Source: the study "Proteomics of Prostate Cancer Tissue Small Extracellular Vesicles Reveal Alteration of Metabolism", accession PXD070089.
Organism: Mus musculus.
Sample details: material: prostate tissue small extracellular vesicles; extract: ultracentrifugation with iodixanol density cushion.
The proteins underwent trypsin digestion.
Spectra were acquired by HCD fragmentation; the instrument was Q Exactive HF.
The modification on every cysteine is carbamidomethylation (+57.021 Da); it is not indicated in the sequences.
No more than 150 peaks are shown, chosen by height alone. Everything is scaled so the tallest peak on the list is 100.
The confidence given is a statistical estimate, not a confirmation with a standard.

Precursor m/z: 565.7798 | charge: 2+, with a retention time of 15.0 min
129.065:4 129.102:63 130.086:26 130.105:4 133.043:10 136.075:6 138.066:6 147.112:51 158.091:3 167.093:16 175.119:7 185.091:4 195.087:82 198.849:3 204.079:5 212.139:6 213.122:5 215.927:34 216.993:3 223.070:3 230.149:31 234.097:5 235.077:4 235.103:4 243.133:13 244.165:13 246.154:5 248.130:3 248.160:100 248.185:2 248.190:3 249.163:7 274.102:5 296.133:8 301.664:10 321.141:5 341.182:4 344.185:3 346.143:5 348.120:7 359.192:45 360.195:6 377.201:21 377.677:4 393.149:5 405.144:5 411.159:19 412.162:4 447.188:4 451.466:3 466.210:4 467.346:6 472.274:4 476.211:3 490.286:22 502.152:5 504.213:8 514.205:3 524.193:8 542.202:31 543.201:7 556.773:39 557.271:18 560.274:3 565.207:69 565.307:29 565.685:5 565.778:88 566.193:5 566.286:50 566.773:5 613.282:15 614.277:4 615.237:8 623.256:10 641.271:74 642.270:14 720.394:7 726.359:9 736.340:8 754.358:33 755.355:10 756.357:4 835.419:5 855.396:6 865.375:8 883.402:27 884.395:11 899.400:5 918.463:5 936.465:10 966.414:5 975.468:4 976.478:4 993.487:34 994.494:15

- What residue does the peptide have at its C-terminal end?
  Lysine, symbol K.

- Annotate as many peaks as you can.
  {"147.112": "y1", "248.160": "y2", "377.201": "y3", "490.286": "y4", "720.394": "y6", "835.419": "y7", "936.465": "y8", "993.487": "y9", "195.087": "b2", "296.133": "b3", "411.159": "b4", "542.202": "b5", "641.271": "b6", "321.141": "b6²⁺", "754.358": "b7", "377.677": "b7²⁺", "883.402": "b8", "129.102": "y1-H2O", "130.086": "y1-NH3", "230.149": "y2-H2O", "359.192": "y3-H2O", "472.274": "y4-H2O", "918.463": "y8-H2O", "975.468": "y9-H2O", "976.478": "y9-NH3", "393.149": "b4-H2O", "524.193": "b5-H2O", "623.256": "b6-H2O", "736.340": "b7-H2O", "865.375": "b8-H2O", "167.093": "a2", "514.205": "a5", "726.359": "a7", "855.396": "a8", "556.773": "prec-H2O²⁺", "565.778": "prec²⁺", "243.133": "IE internal", "274.102": "GTD internal", "346.143": "DMV internal", "348.120": "TDM internal", "405.144": "GTDM internal", "447.188": "TDMV internal", "130.105": "y1-H2O+i", "249.163": "y2+i", "360.195": "y3-H2O+i", "412.162": "b4+i", "543.201": "b5+i", "557.271": "prec-H2O²⁺+i", "642.270": "b6+i", "755.355": "b7+i", "756.357": "b7+2i", "994.494": "y9+i"}

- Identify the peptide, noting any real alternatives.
  HGTDMVIETK
Posterior probability: 99%
Close rivals: -

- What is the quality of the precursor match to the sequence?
  Theoretical m/z = 565.7792, thus error = +1.1 ppm.

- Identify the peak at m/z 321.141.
  mz=321.141; ion=b6²⁺; description=the first 6 residues (HGTDMV), charge 2+

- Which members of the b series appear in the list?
  b2, b3, b4, b5, b6, b7 and b8.

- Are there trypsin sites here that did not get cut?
  None were missed.